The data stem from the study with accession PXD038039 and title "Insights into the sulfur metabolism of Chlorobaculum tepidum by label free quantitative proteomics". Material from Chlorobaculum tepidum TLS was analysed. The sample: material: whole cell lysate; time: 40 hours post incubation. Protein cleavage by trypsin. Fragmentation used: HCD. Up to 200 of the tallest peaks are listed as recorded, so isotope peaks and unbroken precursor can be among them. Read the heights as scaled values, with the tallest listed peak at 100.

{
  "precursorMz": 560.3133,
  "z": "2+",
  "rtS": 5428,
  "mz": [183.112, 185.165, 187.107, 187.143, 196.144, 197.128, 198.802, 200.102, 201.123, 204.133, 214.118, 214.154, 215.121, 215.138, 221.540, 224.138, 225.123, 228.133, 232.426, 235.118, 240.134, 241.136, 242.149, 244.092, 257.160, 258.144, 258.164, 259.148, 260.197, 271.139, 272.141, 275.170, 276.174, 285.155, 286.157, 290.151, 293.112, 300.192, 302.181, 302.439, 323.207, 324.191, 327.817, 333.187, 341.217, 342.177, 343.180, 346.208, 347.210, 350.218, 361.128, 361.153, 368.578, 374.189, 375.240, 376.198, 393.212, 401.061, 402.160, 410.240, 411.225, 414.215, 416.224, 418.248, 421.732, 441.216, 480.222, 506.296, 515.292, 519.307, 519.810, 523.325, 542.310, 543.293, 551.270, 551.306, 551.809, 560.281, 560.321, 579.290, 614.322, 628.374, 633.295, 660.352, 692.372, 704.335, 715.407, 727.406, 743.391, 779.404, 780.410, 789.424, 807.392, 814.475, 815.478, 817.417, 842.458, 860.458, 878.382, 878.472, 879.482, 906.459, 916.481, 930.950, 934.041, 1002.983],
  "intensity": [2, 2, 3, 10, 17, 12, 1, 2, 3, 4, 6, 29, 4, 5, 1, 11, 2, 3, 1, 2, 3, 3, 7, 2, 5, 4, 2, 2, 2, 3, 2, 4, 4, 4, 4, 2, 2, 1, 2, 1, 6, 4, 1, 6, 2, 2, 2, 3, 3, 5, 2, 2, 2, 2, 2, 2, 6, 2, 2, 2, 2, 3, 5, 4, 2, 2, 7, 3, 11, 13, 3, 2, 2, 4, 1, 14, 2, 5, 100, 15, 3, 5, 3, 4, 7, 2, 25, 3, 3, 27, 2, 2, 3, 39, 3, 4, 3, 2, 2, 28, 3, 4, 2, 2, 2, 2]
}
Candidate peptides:
#1 QIVSLVM(+15.99)GTR	0.99
Molecular formula: C47H86N14O15S | Precursor mass error: +0.2 ppm | Matched intensity: 43% | Cleavages seen: 6 of 9 | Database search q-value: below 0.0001 | Source protein: Magnesium-chelatase 67 kDa subunit (bchD, Q93SW0) | Organism: Chlorobaculum tepidum | Measured neutral mass: 1118.612 Da
Explained peaks: [(333.187, "y3"), (480.222, "y4"), (579.290, "y5"), (290.151, "y5 2+"), (692.372, "y6"), (779.404, "y7"), (878.472, "y8"), (242.149, "b2"), (341.217, "b3"), (416.224, "y4-CH4SO"), (515.292, "y5-CH4SO"), (628.374, "y6-CH4SO"), (715.407, "y7-CH4SO"), (814.475, "y8-CH4SO"), (860.458, "y8-H2O"), (224.138, "b2-H2O"), (225.123, "b2-NH3"), (323.207, "b3-H2O"), (324.191, "b3-NH3"), (410.240, "b4-H2O"), (411.225, "b4-NH3"), (523.325, "b5-H2O"), (214.154, "a2"), (551.306, "parent-H2O 2+"), (300.192, "internal-IVS"), (551.809, "parent-H2O 2+ isotope"), (780.410, "y7 isotope"), (815.478, "y8-CH4SO isotope"), (879.482, "y8 isotope")]